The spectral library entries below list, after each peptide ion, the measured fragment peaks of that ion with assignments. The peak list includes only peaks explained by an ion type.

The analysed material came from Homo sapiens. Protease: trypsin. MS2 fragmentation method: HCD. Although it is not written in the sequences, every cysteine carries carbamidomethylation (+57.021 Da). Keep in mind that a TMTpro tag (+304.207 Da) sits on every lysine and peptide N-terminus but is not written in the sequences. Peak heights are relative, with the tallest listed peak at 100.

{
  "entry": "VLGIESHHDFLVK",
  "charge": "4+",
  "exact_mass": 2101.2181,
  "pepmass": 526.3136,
  "mz": [451.321, 646.849, 574.389, 550.389, 110.071, 404.284, 120.081, 720.885, 720.383, 253.093, 517.368, 305.215, 687.474, 903.548, 376.289, 1040.608, 816.516, 663.473, 589.337, 477.183, 400.162, 925.569, 637.844, 390.152, 1012.609, 810.541, 520.807, 354.140, 1022.594, 777.427, 885.540, 511.801, 659.480, 431.904, 431.569, 275.124, 225.098, 336.131, 776.926],
  "I": [100, 84, 56, 49, 48, 43, 43, 22, 20, 16, 15, 14, 13, 12, 12, 10, 10, 7, 7, 7, 6, 6, 6, 4, 4, 4, 4, 3, 3, 3, 3, 3, 3, 3, 3, 3, 3, 3, 2],
  "label": ["y1+", "b9++", "b3+", "y2+", "imm. H", "b1+", "imm. F", "b10++ isotope", "b10++", "int. HD", "b2+", "tag ion", "b4+", "b6+", "a1+", "b7+", "b5+", "y3+", "b8++", "int. SHHD", "int. HDF", "y5+", "b9-H2O++", "int. HHD", "a7+", "y4+", "b7++", "int. ESH", "b7-H2O+", "b11++ isotope", "b6-H2O+", "b7-H2O++", "a4+", "b9+++ isotope", "b9+++", "int. HH", "int. SH", "int. ESH-H2O", "b11++"]
}
Confidence: 0.99

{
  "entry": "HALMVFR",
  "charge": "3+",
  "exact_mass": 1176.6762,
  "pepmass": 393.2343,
  "mz": [221.641, 442.275, 552.295, 110.071, 175.119, 665.379, 305.161, 513.312, 421.256, 305.216, 736.416, 414.280, 257.160, 120.081, 322.187, 158.092, 203.121, 157.133, 245.132, 231.116, 404.229, 217.137, 219.149, 185.128, 313.702, 485.317, 316.169, 535.269, 247.145, 626.395, 112.087, 344.200, 157.109, 378.184],
  "I": [100, 71, 66, 51, 40, 35, 30, 29, 28, 25, 24, 21, 20, 19, 13, 12, 12, 12, 8, 7, 6, 6, 6, 6, 5, 5, 5, 4, 4, 4, 3, 3, 1, 1],
  "label": ["b1++", "b1+", "y4+", "imm. H", "y1+", "y5+", "y2-NH3+", "b2+", "y3+", "tag ion", "y6+", "a1+", "b2++", "imm. F", "y2+", "y1-NH3+", "int. MV-CO", "int. AL-CO", "int. LM", "int. MV", "y3-NH3+", "int. LM-CO", "int. VF-CO", "int. AL", "b3++", "a2+", "int. ALM", "y4-NH3+", "int. VF", "b3+", "imm. R-NH3", "int. LMV", "y1-H2O+", "int. MVF"]
}
Confidence: 0.99

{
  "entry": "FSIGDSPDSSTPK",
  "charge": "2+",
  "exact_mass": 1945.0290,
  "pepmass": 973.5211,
  "mz": [548.373, 824.445, 452.284, 539.315, 823.484, 911.478, 305.215, 1035.565, 1123.561, 424.289, 652.397, 1122.593, 649.419, 451.321, 709.419, 1398.666, 624.403, 736.451, 1380.661, 1294.643, 1297.614, 1494.760, 511.321, 1279.616, 521.305, 634.390, 1210.594, 893.462, 300.119, 883.488, 631.413, 1370.674, 938.514, 213.087, 805.472, 1407.720, 1269.632, 387.151, 964.505],
  "I": [100, 51, 31, 31, 23, 22, 18, 17, 16, 15, 15, 14, 13, 13, 9, 8, 7, 7, 7, 6, 6, 5, 5, 5, 4, 4, 4, 4, 4, 3, 3, 3, 3, 2, 2, 2, 2, 2, 2],
  "label": ["y2+", "b5+", "b1+", "b2+", "y5+", "b6+", "tag ion", "y7+", "b8+", "a1+", "b3+", "y8+", "y3+", "y1+", "b4+", "b11+", "a3+", "y4+", "b11-H2O+", "y10+", "b10+", "y12+", "a2+", "b10-H2O+", "b2-H2O+", "b3-H2O+", "b9+", "b6-H2O+", "int. DSP", "a6+", "y3-H2O+", "a11+", "y6+", "int. PD", "y5-H2O+", "y11+", "a10+", "int. SPDS", "parent-H2O++"]
}
Confidence: 0.99